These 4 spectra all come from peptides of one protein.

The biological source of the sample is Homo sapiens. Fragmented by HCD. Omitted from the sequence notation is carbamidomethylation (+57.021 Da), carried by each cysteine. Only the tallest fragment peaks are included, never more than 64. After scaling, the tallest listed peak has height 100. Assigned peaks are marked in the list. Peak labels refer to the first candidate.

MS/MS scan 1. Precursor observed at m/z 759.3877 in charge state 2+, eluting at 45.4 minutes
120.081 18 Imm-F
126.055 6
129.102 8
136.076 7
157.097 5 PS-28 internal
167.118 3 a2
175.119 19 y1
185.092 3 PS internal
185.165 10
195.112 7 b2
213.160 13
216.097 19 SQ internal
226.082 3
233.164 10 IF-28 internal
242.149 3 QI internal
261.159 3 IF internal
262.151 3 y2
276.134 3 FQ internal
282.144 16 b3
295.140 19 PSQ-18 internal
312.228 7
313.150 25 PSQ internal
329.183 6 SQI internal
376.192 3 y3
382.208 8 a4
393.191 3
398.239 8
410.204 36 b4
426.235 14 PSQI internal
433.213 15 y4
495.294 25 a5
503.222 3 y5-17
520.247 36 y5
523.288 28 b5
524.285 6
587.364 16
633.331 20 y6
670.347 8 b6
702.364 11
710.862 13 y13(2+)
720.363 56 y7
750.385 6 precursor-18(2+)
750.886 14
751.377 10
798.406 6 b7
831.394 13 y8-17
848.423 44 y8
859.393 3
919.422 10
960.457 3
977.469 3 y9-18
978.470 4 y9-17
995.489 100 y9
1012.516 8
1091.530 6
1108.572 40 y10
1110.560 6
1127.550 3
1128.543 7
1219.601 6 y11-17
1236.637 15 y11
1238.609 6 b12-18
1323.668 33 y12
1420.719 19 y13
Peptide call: PPSQIFQSLSGNSR
Probability correct: 0.99

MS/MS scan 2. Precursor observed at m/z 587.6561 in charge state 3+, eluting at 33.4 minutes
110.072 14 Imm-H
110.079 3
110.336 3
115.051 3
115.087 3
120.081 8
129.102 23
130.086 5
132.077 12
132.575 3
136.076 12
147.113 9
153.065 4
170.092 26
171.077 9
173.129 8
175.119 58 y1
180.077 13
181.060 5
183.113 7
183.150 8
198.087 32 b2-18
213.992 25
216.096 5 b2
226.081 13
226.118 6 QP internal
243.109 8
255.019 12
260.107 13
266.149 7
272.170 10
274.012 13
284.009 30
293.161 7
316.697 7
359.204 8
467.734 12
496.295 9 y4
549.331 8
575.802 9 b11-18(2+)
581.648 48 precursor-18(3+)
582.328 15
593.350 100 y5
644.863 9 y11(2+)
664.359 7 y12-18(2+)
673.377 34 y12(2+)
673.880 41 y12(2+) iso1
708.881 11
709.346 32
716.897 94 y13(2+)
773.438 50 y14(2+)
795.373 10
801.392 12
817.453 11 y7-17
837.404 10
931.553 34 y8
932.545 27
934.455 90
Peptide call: QSLSGNSRPLQPLAHR
Probability correct: 0.99

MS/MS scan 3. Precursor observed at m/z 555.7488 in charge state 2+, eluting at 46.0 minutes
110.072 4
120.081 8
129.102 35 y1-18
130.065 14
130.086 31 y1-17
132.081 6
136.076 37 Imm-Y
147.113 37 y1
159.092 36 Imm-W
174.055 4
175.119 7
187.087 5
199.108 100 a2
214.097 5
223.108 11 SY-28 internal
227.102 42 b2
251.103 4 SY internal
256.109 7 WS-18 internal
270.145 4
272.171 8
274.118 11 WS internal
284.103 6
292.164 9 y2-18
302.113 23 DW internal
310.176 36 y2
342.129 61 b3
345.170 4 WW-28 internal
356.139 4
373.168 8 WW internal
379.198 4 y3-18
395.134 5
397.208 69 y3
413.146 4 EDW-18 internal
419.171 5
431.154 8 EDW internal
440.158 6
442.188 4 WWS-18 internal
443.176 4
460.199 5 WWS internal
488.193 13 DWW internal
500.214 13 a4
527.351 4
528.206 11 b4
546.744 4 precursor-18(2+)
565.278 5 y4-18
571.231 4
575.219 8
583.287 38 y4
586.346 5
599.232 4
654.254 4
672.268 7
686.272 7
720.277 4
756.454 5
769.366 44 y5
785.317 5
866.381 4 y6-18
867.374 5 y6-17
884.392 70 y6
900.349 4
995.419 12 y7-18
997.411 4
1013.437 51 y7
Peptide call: PEDWWSYK
Probability correct: 0.99

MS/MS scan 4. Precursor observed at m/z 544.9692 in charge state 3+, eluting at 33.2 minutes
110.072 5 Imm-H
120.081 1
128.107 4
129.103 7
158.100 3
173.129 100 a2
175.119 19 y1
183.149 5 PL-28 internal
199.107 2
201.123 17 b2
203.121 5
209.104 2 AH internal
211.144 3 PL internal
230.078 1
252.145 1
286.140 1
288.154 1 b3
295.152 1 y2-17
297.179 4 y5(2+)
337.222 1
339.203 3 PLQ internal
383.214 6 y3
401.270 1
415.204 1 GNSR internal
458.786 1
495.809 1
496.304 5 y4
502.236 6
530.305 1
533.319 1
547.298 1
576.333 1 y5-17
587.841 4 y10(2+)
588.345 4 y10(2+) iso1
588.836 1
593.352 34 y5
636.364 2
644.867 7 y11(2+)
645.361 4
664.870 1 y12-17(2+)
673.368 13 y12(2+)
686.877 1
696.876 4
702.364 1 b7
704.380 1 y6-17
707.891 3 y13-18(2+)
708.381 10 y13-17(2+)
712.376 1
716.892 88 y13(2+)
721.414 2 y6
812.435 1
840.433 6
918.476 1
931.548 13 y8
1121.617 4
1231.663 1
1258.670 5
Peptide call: SLSGNSRPLQPLAHR
Probability correct: 0.99

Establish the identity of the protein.
Carbonic anhydrase-related protein 11 (CA11, O75493).

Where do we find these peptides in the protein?
PEDWWSYK (31-38), PPSQIFQSLSGNSR (276-289), QSLSGNSRPLQPLAHR (282-297), SLSGNSRPLQPLAHR (283-297).

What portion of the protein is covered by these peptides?
9% of the sequence (30 out of 328 residues).